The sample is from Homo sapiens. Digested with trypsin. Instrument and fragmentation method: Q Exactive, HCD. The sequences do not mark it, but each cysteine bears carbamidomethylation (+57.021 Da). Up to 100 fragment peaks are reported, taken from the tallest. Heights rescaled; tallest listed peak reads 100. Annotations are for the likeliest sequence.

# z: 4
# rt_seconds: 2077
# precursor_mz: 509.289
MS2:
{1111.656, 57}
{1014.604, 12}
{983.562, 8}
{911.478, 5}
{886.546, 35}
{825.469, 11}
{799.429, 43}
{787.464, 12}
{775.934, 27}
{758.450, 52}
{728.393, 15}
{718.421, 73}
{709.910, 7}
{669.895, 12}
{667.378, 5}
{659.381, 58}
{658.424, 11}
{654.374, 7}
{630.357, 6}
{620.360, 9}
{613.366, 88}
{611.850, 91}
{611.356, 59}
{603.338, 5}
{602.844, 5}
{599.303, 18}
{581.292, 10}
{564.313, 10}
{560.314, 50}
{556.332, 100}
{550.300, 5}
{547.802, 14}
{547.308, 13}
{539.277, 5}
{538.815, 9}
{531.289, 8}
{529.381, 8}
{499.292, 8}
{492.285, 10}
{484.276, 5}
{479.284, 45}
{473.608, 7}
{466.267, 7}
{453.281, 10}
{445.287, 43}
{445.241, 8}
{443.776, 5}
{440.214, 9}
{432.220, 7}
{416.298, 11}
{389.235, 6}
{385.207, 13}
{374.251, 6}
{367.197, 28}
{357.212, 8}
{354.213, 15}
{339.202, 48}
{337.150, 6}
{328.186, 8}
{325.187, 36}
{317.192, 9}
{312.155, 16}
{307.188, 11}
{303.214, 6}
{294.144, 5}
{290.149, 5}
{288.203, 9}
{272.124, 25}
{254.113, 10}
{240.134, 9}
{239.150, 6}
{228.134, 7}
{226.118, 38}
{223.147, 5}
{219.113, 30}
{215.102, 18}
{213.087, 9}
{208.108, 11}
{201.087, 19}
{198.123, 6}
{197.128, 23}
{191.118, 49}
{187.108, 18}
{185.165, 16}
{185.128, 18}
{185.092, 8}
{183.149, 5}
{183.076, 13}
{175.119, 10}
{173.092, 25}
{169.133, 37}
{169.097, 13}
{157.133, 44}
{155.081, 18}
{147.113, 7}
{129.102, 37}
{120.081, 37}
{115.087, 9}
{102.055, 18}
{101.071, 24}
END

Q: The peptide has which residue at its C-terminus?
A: Lysine, i.e. K.

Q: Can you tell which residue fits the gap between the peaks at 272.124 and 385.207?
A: A gap of 113.083 fits leucine or isoleucine (L/I), residue mass 113.084.

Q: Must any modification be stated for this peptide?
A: Nope.

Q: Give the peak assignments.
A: y1 +K (147.113), y2 +R (303.214), y3 +A (374.251), y4 +A (445.287), y4^2+ (223.147), y5 +D (560.314), y6 +V (659.381), y7 +V (758.450), y8 +K (886.546), y8^2+ (443.776), y9 +Q (1014.604), y10 +P (1111.656), y10^2+ (556.332), y11^2+ +Q (620.360), y12^2+ +V (669.895), y13^2+ +P (718.421), y13^3+ (479.284), y14^2+ +D (775.934), y15^2+ +V (825.469), b2 +EA (201.087), b3 +A (272.124), b4 +I (385.207), b5 +V (484.276), b6 +D (599.303), y1-H2O (129.102), y9-NH3^2+ (499.292), y11-H2O^2+ (611.356), y11-NH3^2+ (611.850), y13-NH3^2+ (709.910), b2-H2O (183.076), b3-H2O (254.113), b4-H2O (367.197), b5-H2O (466.267), b6-H2O (581.292), a1 (102.055), a2 (173.092), a4 (357.212), internal AI-CO (157.133), internal PV-CO (169.133), internal DP-CO (185.092), internal AI (185.128), internal VD-CO (187.108), internal PV (197.128), internal QP-CO (198.123), internal DP (213.087), internal VD (215.102), internal QP (226.118), internal VQ (228.134), internal VDP (312.155), internal PVQ (325.187), internal IVD (328.186), internal PQK (354.213), internal DPVQ (440.214), internal PQKV (453.281), internal PVQPQ (550.300), internal PQKVVD (667.378), Q immonium (101.071)

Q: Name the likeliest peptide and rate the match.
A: EAAIVDPVQPQKVVDAARK (99%)

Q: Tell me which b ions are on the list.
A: b2, b3, b4, b5 and b6.